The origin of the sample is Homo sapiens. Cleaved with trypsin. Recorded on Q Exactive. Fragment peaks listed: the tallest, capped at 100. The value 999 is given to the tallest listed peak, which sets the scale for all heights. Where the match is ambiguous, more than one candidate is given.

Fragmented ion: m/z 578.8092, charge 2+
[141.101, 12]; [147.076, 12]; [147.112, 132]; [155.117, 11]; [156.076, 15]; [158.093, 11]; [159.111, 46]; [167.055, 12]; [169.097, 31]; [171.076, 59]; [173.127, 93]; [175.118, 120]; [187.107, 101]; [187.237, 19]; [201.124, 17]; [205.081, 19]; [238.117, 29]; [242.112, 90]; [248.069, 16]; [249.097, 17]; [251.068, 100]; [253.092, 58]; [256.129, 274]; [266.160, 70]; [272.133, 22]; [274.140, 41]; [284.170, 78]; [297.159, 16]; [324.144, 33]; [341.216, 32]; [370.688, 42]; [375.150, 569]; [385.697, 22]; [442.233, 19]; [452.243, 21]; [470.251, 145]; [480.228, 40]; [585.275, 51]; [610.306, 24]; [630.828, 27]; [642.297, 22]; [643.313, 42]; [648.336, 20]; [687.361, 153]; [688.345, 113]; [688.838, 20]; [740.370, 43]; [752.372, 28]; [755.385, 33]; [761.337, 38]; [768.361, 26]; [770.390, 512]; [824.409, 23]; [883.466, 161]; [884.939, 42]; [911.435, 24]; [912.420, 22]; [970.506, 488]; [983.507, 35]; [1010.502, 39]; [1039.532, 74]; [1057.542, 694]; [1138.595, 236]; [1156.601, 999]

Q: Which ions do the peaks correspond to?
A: y1 = 147.112, y2 = 284.170, y3 = 470.251, y4 = 585.275, y6 = 770.390, y6^2 = 385.697, y7 = 883.466, y8 = 970.506, y9 = 1057.542, b2 = 187.107, b3 = 274.140, b7 = 687.361, b9 = 1010.502, y2-H2O = 266.160, y6-H2O = 752.372, y9-H2O = 1039.532, b2-H2O = 169.097, b3-H2O = 256.129, a2 = 159.111, p = 1156.601, int(SL-CO) = 173.127, int(SL) = 201.124, int(WH) = 324.144

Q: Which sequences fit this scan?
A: VSSLGKDWHK
Reliability: 99%

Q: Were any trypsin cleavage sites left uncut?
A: The enzyme failed to cut after K6, giving a count of 1.